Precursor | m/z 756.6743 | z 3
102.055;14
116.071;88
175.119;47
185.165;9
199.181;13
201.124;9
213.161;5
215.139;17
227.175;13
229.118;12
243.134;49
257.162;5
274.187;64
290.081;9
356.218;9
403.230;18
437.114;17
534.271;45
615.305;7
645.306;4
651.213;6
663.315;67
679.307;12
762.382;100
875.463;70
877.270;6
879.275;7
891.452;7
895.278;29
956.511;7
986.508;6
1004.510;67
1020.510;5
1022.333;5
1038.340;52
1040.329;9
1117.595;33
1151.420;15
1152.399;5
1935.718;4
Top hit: C[+71.0371]DM[+15.9949]VDDEE[+14.0157]LLELVEMEVR
Reliability: toss-up
Neutral mass: 2267.001 Da
Annotation: 762.38 is y6, 875.46 is y7, 663.32 is y5, 1004.51 is y8, 274.19 is y2, 1038.34 is b8, 243.13 is int LE, 175.12 is y1, 534.27 is y4, 1117.60 is y9, 895.28 is b7, 403.23 is y3, 215.14 is int LE-CO, 437.11 is b3, 1151.42 is b9, 102.06 is imm E, 227.18 is int LL, 199.18 is int LL-CO, 229.12 is int VE, 185.17 is int LV-CO, 290.08 is b2, 356.22 is int LLE, 201.12 is int VE-CO, 877.27 is b7-H2O, 651.21 is b5, 213.16 is int LV, 257.16 is y2-NH3, 645.31 is y5-H2O

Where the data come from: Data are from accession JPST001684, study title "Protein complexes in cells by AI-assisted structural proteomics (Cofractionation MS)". The sample was taken from Bacillus subtilis subsp. subtilis str. 168. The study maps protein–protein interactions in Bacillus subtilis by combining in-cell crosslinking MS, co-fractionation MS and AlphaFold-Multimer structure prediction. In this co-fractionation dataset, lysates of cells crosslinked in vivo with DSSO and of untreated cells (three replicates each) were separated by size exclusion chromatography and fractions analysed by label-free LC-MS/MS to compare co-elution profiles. Conditions of this sample: strain: 168. The peptides come from proteins digested with trypsin. Instrument | Q Exactive.